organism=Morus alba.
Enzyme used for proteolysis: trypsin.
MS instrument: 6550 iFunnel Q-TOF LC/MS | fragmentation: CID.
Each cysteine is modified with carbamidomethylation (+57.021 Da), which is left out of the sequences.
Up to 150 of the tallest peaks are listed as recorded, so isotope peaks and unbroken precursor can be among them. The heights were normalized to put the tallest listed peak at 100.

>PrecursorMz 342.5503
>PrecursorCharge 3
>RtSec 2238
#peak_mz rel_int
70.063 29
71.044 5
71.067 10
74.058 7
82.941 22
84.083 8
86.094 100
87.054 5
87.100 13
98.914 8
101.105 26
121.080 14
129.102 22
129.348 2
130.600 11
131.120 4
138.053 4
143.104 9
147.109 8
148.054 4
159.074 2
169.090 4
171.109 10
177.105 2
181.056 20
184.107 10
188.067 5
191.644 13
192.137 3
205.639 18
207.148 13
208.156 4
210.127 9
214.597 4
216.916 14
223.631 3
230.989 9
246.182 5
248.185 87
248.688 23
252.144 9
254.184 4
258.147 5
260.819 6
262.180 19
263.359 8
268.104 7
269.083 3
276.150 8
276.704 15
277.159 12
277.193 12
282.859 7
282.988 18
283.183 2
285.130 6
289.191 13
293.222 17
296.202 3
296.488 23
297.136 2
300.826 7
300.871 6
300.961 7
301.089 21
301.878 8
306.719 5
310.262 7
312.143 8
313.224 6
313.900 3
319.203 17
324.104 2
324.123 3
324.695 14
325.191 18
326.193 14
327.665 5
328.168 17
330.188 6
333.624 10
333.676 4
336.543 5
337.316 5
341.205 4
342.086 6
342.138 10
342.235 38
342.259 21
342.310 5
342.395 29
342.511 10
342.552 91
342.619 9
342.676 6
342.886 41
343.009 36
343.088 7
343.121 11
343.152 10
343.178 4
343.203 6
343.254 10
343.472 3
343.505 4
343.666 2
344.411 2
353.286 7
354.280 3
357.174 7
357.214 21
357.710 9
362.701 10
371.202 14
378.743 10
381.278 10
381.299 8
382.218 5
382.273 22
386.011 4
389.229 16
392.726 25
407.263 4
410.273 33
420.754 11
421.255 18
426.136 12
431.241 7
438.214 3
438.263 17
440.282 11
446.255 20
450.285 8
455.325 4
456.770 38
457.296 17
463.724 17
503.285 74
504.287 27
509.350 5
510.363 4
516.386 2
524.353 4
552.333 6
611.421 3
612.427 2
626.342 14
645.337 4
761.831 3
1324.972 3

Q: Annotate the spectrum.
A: {"147.109": "y1 +K", "276.150": "y2 +E", "389.229": "y3 +L", "446.255": "y4 +G", "223.631": "y4++", "503.285": "y5 +G", "252.144": "y5++", "357.214": "y7++ +PL", "392.726": "y8++ +A", "456.770": "y9++ +K", "313.224": "b3 +LKA", "410.273": "b4 +P", "205.639": "b4++", "262.180": "b5++ +L", "319.203": "b7++ +GG", "129.102": "y1-H2O", "258.147": "y2-H2O", "336.543": "precursor-H2O+++", "357.174": "int GGLE", "70.063": "immonium P", "86.094": "immonium L/I", "504.287": "y5 13C"}

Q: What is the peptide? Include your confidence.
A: LKAPLGGLEK (confidence 95%)

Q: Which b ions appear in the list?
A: b3, b4, b5 and b7.

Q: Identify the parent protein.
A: 60S ribosomal protein L7-4 (L484_020085, W9RJF5, Morus notabilis), residues 208 to 217.